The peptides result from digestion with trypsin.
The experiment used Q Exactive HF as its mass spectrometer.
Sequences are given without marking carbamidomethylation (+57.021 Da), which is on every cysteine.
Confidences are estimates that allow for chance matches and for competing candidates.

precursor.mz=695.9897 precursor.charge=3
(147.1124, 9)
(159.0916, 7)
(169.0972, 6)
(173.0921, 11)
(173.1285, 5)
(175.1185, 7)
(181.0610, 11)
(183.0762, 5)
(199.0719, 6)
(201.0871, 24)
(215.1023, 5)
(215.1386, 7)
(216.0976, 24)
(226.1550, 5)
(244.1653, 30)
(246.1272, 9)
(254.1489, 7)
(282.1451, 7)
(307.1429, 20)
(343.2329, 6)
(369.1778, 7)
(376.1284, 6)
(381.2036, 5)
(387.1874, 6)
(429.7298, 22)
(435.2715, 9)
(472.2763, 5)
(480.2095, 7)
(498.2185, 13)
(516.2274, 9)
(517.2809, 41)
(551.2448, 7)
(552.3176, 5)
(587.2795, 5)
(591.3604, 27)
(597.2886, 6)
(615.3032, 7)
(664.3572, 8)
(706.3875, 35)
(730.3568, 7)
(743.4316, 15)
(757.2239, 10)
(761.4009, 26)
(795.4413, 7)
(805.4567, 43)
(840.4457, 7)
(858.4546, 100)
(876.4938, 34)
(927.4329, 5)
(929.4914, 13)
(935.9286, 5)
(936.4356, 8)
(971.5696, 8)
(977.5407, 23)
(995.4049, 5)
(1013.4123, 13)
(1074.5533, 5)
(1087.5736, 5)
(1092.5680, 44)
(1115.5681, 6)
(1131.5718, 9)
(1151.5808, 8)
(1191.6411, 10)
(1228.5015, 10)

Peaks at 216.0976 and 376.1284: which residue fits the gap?
Taking the difference yields 160.0308, in agreement with cysteine (C) with carbamidomethylation, residue mass 160.0306.

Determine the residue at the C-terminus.
That is lysine (K).

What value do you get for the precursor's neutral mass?
2084.947 Da. Working: subtract the proton mass 1.00728 from the m/z, then multiply by 3.

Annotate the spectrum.
y1 +K (147.1124), y2 +C (307.1429), y4 +PI (517.2809), y6 +PF (761.4009), y6++ (381.2036), y7 +P (858.4546), y7++ (429.7298), y8 +A (929.4914), y9 +W (1115.5681), y15++ (935.9286), b2 +SQ (216.0976), b3 +C (376.1284), b10 (1228.5015), b2-NH3 (199.0719), internal-PPFPI (552.3176), W immonium (159.0916), y15++ iso1 (936.4356)

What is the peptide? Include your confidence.
SQCLEDHTWAPPFPICK
Reliability: 99%
Close rivals: nothing close